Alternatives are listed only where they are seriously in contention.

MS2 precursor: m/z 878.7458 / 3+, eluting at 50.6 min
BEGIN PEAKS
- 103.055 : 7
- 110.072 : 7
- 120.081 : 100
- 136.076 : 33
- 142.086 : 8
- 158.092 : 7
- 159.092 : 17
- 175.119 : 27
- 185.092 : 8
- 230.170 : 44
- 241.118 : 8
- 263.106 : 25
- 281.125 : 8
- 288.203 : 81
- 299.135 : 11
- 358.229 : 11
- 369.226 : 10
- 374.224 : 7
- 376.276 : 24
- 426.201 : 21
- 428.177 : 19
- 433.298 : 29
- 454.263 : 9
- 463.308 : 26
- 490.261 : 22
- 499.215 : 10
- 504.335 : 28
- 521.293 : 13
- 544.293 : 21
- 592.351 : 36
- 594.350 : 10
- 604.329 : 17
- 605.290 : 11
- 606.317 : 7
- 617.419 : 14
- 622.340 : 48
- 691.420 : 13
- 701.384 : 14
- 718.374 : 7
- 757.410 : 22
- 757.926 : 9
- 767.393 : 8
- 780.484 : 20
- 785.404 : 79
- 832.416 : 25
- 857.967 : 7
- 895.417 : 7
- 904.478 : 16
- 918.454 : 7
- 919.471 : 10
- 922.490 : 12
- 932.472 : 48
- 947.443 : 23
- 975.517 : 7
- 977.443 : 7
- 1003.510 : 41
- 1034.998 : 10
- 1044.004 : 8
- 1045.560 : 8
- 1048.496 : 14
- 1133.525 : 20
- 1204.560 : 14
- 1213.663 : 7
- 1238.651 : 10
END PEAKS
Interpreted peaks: 175.12 is y1, 288.20 is y2, 490.26 is y4, 605.29 is y5, 718.37 is y6, 832.42 is y7, 947.44 is y8, 1133.53 is y9, 1204.56 is y10, 374.22 is b2, 521.29 is b3, 622.34 is b4, 785.40 is b5, 932.47 is b6, 1003.51 is b7, 158.09 is y1-NH3, 604.33 is b4-H2O, 767.39 is b5-H2O, 594.35 is a4, 757.41 is a5, 904.48 is a6, 975.52 is a7, 185.09 is int. PS, 281.13 is int. PSN-H2O, 299.14 is int. PSN, 428.18 is int. PSNE, 499.22 is int. PSNEA, 120.08 is imm F, 136.08 is imm Y, 159.09 is imm W, 230.17 is intact tag
Sequence: [TMT6plex]-GSFTYFAPSNEAWDNLDSDIR
Est. probability: 90%
Not ruled out: none
Modified residues: a TMT 6/10/11-plex tag on the N-terminus
Calculated mass: 2633.2237 Da
Matched intensity: 64%
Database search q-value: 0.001
From protein: Periostin (POSTN, Q15063)
Precursor neutral mass: 2633.216 Da
Residues whose order the peaks leave open: G1-S2, P8-E11, S18-D19

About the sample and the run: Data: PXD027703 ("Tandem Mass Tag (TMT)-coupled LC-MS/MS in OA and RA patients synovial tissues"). Organism of origin: Homo sapiens. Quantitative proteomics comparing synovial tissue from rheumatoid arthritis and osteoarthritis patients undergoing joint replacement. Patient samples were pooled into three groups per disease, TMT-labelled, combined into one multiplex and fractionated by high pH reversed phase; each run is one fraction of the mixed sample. Sample details: run type: fraction series; material: synovial tissue; mixed groups: rheumatoid arthritis pools and osteoarthritis pools; extract: high pH reversed-phase peptide fraction. Digestion enzyme: trypsin. The instrument in this experiment was Q Exactive; ions were fragmented by HCD.